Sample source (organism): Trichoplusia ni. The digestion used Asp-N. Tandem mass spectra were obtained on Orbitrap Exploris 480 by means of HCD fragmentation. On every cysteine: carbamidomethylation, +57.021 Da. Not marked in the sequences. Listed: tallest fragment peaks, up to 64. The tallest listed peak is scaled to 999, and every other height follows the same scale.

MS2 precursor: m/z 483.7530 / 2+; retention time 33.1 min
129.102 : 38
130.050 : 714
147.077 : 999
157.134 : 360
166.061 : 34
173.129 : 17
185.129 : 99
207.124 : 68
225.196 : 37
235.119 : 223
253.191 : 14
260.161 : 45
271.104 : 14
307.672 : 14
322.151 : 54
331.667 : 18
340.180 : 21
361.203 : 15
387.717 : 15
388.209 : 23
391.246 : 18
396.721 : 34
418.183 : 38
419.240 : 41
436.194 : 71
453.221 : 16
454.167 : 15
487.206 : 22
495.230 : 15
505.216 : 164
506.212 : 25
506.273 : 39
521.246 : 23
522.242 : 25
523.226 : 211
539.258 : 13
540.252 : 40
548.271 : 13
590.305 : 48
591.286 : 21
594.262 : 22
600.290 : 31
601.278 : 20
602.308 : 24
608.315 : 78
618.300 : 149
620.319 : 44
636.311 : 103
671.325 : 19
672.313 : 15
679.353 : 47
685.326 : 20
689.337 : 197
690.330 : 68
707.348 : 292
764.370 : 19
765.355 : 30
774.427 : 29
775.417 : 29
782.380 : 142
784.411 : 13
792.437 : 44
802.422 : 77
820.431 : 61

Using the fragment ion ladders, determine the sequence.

Precursor (2+) at m/z 483.7530: neutral mass 965.491 Da.

The y-ion series, read from the C-terminus, with a start of 19.018 (water plus a proton):
y1 147.077: +128.059 = Q
y2 260.161: +113.084 = L/I
y? 548.271: +288.110 = tentatively C(+57.02) + K, order unknown
y? 685.326: +137.055 = H
y? 782.380: +97.054 = P
Gap between the last y ion and the whole peptide (MH+): 184.12 = tentatively A + L/I, order unknown

Starting from a proton (1.007), the b series reads from the N-terminus:
b2 185.129: +184.122 = tentatively A + L/I, order unknown
b4 419.240: +234.111 = tentatively A + Y, or F + S, or H + P, order unknown
b5 506.273: +87.033 = S
b6 620.319: +114.046 = N
b7 707.348: +87.029 = S
b8 820.431: +113.083 = L/I
Gap between the last b ion and the whole peptide (MH+, less water): 128.06 = Q

Putting the steps together: <gap 184.122>PHSNSLQ. This is not a full sequence. I and L are not distinguished.

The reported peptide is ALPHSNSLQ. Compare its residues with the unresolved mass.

- AL: calculated 184.121, observed 184.122
Calculated mass 965.493 Da; observed 965.491 Da.

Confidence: 0.99
Matched peaks: 130.050 -> y1-NH3, 147.077 -> y1, 157.134 -> a2, 185.129 -> b2, 207.124 -> internal PH-CO, 235.119 -> internal PH, 260.161 -> y2, 322.151 -> internal PHS, 391.246 -> a4, 419.240 -> b4, 436.194 -> internal PHSN, 506.273 -> b5, 523.226 -> internal PHSNS, 548.271 -> y5, 602.308 -> b6-H2O, 620.319 -> b6, 636.311 -> internal PHSNSL, 679.353 -> a7, 685.326 -> y6, 689.337 -> b7-H2O, 707.348 -> b7, 764.370 -> y7-H2O, 765.355 -> y7-NH3, 782.380 -> y7, 792.437 -> a8, 802.422 -> b8-H2O, 820.431 -> b8